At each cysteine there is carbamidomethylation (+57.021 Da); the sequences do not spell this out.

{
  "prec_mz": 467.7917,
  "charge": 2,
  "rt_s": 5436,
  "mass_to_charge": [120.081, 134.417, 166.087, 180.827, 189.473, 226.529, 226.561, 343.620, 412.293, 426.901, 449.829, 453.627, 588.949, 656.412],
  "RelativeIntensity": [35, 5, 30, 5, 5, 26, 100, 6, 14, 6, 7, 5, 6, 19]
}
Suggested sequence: KAVIPFLF (strong)
Modified residues: none
Formula: C49H75N9O9
Monoisotopic mass: 933.5688 Da
Precursor mass error: +0.1 ppm
Intensity explained: 37%
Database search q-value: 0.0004
Measured neutral mass: 933.569 Da
Labelled peaks: {"imm(F)": 120.081, "y1": 166.087, "b4": 412.293, "b6": 656.412}

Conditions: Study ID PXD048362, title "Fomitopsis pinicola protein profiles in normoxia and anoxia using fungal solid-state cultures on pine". The biological source of the sample is Fomitopsis pinicola. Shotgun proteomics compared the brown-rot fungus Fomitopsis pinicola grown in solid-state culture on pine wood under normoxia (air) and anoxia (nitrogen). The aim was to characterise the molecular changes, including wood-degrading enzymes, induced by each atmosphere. Proteolytic enzyme: trypsin. Spectrometer: Orbitrap Exploris 480.